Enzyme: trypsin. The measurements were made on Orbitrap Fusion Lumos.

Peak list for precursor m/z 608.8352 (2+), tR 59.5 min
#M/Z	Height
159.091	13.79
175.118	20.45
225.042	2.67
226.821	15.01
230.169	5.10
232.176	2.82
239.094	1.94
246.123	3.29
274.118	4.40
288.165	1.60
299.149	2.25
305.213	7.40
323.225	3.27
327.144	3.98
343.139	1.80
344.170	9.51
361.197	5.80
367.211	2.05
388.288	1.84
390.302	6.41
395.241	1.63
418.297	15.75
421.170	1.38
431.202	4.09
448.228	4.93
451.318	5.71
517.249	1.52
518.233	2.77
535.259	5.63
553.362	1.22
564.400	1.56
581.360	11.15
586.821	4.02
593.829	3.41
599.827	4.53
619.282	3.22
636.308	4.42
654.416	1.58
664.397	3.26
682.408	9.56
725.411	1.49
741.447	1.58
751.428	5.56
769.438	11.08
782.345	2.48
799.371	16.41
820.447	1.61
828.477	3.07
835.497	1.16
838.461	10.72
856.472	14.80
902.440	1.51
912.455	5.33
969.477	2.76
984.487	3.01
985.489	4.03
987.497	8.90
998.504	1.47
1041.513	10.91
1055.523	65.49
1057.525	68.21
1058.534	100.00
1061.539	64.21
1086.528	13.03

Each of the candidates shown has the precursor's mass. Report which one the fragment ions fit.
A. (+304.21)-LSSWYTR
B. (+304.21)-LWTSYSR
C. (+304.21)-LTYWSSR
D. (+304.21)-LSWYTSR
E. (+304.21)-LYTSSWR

Selected: E, (+304.21)-LYTSSWR.

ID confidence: confident
Identified fragments: 159.09 = immonium W; 175.12 = y1+; 305.21 = cleaved tag; 344.17 = y2-NH3+; 361.20 = y2+; 390.30 = a1+; 418.30 = b1+; 431.20 = y3-NH3+; 448.23 = y3+; 517.25 = y4-H2O+; 518.23 = y4-NH3+; 535.26 = y4+; 553.36 = a2+; 581.36 = b2+; 599.83 = prec-H2O++; 619.28 = y5-NH3+; 636.31 = y5+; 654.42 = a3+; 664.40 = b3-H2O+; 682.41 = b3+; 741.45 = a4+; 751.43 = b4-H2O+; 769.44 = b4+; 782.35 = y6-NH3+; 799.37 = y6+; 828.48 = a5+; 838.46 = b5-H2O+; 856.47 = b5+